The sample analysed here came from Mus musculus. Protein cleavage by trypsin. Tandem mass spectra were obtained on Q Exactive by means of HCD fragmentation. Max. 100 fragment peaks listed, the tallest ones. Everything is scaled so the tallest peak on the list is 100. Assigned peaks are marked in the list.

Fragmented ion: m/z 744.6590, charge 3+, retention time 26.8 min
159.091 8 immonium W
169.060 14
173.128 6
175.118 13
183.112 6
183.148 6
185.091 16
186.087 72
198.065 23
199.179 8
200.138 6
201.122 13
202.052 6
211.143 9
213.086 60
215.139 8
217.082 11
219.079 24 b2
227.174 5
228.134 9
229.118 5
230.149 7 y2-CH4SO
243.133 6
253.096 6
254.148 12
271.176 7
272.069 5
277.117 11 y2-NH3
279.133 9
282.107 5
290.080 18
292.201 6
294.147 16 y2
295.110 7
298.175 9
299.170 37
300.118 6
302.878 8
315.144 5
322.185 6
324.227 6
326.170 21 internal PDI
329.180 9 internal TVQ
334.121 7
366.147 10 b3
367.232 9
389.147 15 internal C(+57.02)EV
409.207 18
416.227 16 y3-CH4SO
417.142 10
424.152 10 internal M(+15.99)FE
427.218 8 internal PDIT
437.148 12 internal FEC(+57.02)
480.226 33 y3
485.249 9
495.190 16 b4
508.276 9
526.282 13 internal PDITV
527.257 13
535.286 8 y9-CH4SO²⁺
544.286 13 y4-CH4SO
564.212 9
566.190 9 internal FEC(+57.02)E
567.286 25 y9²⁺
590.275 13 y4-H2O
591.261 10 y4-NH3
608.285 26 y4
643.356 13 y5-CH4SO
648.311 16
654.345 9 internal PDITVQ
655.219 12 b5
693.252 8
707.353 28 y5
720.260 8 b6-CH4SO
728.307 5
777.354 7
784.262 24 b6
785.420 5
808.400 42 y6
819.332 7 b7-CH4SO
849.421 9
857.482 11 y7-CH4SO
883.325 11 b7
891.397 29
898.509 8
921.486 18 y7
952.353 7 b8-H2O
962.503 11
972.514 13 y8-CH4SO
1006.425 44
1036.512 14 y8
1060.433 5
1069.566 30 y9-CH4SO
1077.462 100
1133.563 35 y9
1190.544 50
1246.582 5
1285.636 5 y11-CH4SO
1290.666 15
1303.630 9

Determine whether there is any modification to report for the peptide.
Yes; oxidation on M2, carbamidomethylation on C5 and oxidation on M17.

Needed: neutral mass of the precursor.
By the relation M = (m/z − 1.00728) × 3, M is 2230.955 Da.

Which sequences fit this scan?
AM(+15.99)FEC(+57.02)EVSEPDITVQWM(+15.99)K (very high)

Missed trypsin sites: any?
None present.